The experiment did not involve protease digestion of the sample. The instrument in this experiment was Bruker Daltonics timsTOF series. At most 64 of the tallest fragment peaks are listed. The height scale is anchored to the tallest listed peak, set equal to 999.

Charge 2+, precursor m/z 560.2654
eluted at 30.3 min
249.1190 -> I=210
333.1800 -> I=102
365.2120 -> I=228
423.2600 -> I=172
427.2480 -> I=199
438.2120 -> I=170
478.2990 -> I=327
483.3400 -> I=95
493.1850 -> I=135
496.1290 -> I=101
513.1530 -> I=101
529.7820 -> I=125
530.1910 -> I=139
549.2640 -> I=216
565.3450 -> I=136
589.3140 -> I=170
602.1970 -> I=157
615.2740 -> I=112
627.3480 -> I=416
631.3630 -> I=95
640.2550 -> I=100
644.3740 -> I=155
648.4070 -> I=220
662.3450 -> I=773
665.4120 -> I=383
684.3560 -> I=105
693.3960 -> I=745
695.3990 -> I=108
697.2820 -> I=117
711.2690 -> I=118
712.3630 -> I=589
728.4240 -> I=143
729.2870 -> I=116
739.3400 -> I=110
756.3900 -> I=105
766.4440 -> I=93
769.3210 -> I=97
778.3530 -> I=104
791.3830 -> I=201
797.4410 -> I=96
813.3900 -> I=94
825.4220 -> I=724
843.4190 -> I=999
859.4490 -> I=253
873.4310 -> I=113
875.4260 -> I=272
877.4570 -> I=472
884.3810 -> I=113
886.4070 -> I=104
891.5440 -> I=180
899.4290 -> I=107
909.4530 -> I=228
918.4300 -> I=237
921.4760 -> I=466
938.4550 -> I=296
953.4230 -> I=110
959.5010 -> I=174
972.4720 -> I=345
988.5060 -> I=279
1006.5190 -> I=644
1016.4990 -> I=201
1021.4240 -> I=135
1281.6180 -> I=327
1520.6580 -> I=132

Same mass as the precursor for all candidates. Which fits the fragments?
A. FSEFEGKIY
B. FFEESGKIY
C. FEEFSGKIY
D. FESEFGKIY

Best fit: D

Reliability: confident
Explained peaks: 843.4190 is y_7, 825.4220 is y_7-18, 627.3480 is y_5, 972.4720 is y_8, 938.4550 is b_8, 249.1190 is a_2, 423.2600 is y_3, 493.1850 is b_4, 697.2820 is b_6, 756.3900 is y_6, 640.2550 is b_5
Probable second peptide in the scan: NEDNGIIKAF, 2+, precursor 560.78. Ions: 365.2120 is y_3, 478.2990 is y_4, 648.4070 is y_6, 1006.5190 is y_9